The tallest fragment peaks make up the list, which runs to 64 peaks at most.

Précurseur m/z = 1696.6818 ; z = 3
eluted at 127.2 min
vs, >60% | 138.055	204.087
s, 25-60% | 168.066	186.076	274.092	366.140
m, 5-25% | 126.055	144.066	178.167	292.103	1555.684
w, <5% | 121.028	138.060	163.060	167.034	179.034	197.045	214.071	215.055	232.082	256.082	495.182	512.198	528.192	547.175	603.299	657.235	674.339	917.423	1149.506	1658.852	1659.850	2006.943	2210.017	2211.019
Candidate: AVISMLN(+3081.09)ETMNEAPEETK (confidence 0.90)
Molecular formula: C201H331N29O117S2
Residues whose order the peaks leave open: A1-E8, T9-M10, N11-E12, P14-K18
Fragment ions:
138.055: ox HexNAc fragment
144.066: ox HexNAc fragment
168.066: ox HexNAc-2H2O
186.076: ox HexNAc-H2O
204.087: ox HexNAc
274.092: ox NeuAc-H2O
292.103: ox NeuAc
366.140: ox HexHexNAc
512.198: ox HexHexNAcFuc
528.192: ox Hex2HexNAc
603.299: y5
657.235: ox HexHexNAcNeuAc
674.339: y6
917.423: y8
1149.506: y10
2006.943: Y0
2210.017: Y1
2211.019: Y1 isotope

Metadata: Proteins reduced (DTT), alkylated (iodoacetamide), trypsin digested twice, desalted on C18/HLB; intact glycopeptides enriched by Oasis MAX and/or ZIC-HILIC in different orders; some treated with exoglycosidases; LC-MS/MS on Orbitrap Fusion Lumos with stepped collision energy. The sample: organism: Mus musculus; material: brain; treatment: untreated; extract: C18 desalting, MAX then HILIC glycopeptide enrichment. Digestion protease: trypsin. Instrument: Orbitrap Fusion Lumos (fragmentation by HCD).